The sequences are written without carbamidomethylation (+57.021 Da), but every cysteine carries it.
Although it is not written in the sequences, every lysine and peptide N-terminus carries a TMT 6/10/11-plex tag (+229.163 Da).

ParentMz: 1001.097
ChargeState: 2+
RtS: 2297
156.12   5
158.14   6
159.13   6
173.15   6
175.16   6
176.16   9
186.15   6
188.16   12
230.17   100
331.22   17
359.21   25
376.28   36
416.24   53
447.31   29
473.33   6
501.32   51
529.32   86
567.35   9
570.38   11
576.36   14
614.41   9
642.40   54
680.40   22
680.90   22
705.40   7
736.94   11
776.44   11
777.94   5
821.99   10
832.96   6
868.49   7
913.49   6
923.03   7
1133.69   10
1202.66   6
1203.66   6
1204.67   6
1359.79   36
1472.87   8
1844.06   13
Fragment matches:
- 230.17: intact tag
- 529.32: b3
- 642.40: b4
- 416.24: b2
- 501.32: a3
- 376.28: y1
- 1359.79: y8
- 447.31: y2
- 359.21: b1
- 680.90: y8++ iso1
- 680.40: y8++
- 331.22: a1
- 576.36: y3
- 776.44: y5
- 736.94: y9++
- 821.99: y11++
- 1133.69: y6
- 614.41: a4
- 567.35: y6++
- 1472.87: y9
- 705.40: y4
- 868.49: b6
- 913.49: int(PEKAEE)
- 777.94: b10++
Sequence: EGILPEKAEEAK
Estimated probability: 99%
Other contenders: none close
Mods: only the fixed ones | Theoretical neutral mass: 2000.1762 Da | Intensity explained: 85% | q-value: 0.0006 | Source protein: Alpha-endosulfine (Ensa, P60840) | Location: 25-36 | Species: Mus musculus | Neutral mass: 2000.179 Da | Stretches of unproven order: P5-E6

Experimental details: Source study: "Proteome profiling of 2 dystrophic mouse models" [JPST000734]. The specimen is from Mus musculus. The protease used was trypsin. Spectra were recorded on Q Exactive using HCD fragmentation.